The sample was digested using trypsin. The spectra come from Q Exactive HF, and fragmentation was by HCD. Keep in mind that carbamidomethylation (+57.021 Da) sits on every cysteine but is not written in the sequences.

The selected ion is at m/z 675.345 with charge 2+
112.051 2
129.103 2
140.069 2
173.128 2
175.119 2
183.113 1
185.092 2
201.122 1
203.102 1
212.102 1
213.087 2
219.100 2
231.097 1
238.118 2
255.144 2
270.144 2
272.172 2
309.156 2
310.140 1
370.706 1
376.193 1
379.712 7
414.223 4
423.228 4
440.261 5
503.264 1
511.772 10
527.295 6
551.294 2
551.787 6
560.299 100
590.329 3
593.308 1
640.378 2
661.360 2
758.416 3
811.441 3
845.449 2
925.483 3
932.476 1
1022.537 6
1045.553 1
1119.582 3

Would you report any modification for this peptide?
Negative.

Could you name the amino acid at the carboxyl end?
It is arginine (R).

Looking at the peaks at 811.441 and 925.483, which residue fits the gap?
Observed 114.042, residue mass 114.043, matched to asparagine (N).

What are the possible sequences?
ETPPNGNLSPAPR (confidence 99%)

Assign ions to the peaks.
[(175.119, "y(1)+"), (272.172, "y(2)+"), (440.261, "y(4)+"), (527.295, "y(5)+"), (640.378, "y(6)+"), (811.441, "y(8)+"), (925.483, "y(9)+"), (1022.537, "y(10)+"), (511.772, "y(10)++"), (1119.582, "y(11)+"), (560.299, "y(11)++"), (231.097, "b(2)+"), (255.144, "y(2)-NH3+"), (503.264, "y(10)-NH3++"), (551.294, "y(11)-H2O++"), (551.787, "y(11)-NH3++"), (213.087, "b(2)-H2O+"), (310.140, "b(3)-H2O+"), (203.102, "a(2)+"), (173.128, "int(LS-CO)"), (183.113, "int(LS-H2O)"), (185.092, "int(SP)"), (201.122, "int(LS)"), (212.102, "int(PN)"), (309.156, "int(PPN)"), (593.308, "int(PPNGNL)")]

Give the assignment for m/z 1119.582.
m/z 1119.582 corresponds to y(11)+, i.e. the last 11 residues (PPNGNLSPAPR), charge 1+.

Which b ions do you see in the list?
b2.

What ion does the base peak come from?
Ion: y(11)++. m/z: 560.299. Corresponds to the last 11 residues (PPNGNLSPAPR), charge 2+.

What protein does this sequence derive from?
Protein PRRC2A (PRRC2A, P48634), residues 996 to 1008.